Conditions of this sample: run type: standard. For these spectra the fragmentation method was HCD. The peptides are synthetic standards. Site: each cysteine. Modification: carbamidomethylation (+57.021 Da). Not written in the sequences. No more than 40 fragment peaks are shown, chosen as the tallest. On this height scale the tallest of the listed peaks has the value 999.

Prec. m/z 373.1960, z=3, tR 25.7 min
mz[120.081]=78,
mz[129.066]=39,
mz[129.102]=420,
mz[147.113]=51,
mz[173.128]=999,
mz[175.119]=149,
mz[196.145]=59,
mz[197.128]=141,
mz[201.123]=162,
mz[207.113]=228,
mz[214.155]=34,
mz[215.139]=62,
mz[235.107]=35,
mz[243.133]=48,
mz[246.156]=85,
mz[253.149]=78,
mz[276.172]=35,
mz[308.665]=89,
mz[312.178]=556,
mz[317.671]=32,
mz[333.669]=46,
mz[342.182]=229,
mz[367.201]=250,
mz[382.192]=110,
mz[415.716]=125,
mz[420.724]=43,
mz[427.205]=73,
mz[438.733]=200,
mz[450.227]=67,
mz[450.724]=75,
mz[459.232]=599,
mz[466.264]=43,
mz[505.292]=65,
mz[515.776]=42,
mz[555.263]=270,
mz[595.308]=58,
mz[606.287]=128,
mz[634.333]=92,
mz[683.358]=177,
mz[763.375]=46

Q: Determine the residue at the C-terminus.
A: Arginine, R.

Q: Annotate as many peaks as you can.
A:
120.081,imm F
173.128,a2
175.119,y1
201.123,b2
207.113,SF-CO internal
235.107,SF internal
276.172,FK internal
312.178,y2
333.669,y5-NH3++
342.182,y5++
415.716,y6++
427.205,y3
450.227,y7-H2O++
450.724,y7-NH3++
459.232,y7++
515.776,y8++
555.263,y4
683.358,y5

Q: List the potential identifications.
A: SLSFKQDHR - very strong, 99%

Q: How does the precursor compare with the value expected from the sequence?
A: Computed m/z 373.1965, giving -1.3 ppm error.

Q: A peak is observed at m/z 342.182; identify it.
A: The ion at m/z 342.182 is y5++, corresponding to the last 5 residues (KQDHR), charge 2+.

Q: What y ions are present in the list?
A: y1, y2, y3, y4, y5, y6, y7 and y8.